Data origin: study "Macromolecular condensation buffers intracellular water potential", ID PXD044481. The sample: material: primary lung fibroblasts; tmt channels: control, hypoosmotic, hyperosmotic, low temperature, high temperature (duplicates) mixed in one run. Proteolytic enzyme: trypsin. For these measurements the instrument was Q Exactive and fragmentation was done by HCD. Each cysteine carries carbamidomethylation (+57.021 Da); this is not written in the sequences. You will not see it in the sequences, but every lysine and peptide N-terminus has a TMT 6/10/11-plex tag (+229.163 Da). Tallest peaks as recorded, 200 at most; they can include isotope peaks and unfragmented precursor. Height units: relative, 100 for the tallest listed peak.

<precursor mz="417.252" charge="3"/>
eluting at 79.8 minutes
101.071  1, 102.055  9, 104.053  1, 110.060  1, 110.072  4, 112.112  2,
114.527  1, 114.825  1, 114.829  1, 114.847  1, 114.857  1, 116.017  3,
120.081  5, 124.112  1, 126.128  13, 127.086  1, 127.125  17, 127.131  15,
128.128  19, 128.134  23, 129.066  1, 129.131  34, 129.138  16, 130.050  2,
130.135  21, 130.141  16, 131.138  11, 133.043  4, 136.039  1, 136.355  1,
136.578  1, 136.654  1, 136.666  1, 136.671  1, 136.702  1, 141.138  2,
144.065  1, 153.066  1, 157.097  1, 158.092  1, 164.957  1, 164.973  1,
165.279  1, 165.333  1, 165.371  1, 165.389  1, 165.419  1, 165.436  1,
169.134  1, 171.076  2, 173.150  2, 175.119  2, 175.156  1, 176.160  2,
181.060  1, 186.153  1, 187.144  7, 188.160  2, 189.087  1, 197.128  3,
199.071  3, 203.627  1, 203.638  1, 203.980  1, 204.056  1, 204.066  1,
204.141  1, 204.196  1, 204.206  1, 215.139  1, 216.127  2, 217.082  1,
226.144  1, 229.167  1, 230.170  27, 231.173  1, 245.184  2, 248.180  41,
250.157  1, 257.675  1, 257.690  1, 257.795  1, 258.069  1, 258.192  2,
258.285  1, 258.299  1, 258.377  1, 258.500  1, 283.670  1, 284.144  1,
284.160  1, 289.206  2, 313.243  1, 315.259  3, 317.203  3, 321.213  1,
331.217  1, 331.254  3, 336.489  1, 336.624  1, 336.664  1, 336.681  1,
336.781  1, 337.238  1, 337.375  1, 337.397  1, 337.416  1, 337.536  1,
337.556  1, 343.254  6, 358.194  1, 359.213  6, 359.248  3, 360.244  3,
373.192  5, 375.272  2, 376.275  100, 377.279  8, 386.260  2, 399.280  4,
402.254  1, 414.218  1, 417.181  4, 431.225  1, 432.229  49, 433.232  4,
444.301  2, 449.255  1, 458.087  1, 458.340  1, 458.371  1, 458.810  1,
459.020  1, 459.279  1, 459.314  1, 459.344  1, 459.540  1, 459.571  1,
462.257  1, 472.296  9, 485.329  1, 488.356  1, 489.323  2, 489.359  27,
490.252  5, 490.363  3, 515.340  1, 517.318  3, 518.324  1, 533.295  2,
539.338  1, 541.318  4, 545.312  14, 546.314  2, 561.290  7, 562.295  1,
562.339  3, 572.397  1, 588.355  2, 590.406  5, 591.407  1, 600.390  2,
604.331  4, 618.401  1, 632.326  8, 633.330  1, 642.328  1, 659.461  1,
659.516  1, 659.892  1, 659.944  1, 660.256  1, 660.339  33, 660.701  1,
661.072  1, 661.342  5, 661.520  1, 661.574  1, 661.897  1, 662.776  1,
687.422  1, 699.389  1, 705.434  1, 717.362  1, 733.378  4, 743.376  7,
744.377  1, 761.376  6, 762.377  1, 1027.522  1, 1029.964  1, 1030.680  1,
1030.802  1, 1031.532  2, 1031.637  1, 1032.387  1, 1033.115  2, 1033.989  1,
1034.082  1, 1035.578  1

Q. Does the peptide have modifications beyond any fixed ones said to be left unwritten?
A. Nope.

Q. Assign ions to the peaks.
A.
- 376.275: y1+ +K
- 489.359: y2+ +L
- 245.184: y2++
- 590.406: y3+ +T
- 705.434: y4+ +D
- 317.203: b1+ +S
- 432.229: b2+ +D
- 545.312: b3+ +L
- 660.339: b4+ +D
- 359.248: y1-NH3+
- 572.397: y3-H2O+
- 687.422: y4-H2O+
- 414.218: b2-H2O+
- 642.328: b4-H2O+
- 743.376: b5-H2O+
- 289.206: a1+
- 517.318: a3+
- 187.144: int(TL-CO)
- 189.087: int(DT-CO)
- 197.128: int(TL-H2O)
- 199.071: int(DT-H2O)
- 215.139: int(TL)
- 217.082: int(DT)
- 230.170: intact tag
- 126.128: tag reporter
- 127.125: tag reporter
- 127.131: tag reporter
- 128.128: tag reporter
- 128.134: tag reporter
- 129.131: tag reporter
- 129.138: tag reporter
- 130.135: tag reporter
- 130.141: tag reporter
- 131.138: tag reporter
- 231.173: intact tag 13C
- 377.279: y1+ 13C
- 433.232: b2+ 13C
- 490.363: y2+ 13C
- 518.324: a3+ 13C
- 546.314: b3+ 13C
- 591.407: y3+ 13C
- 661.342: b4+ 13C
- 744.377: b5-H2O+ 13C

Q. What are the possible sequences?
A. SDLDTLK
ID confidence: 98%

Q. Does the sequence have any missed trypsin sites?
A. No missed cleavages.

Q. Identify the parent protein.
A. THAP domain-containing protein 3 (Thap3, Q8BJ25), residues 162 to 168; the same sequence is also encoded elsewhere (other genes: 1).

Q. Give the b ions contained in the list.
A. b1, b2, b3 and b4.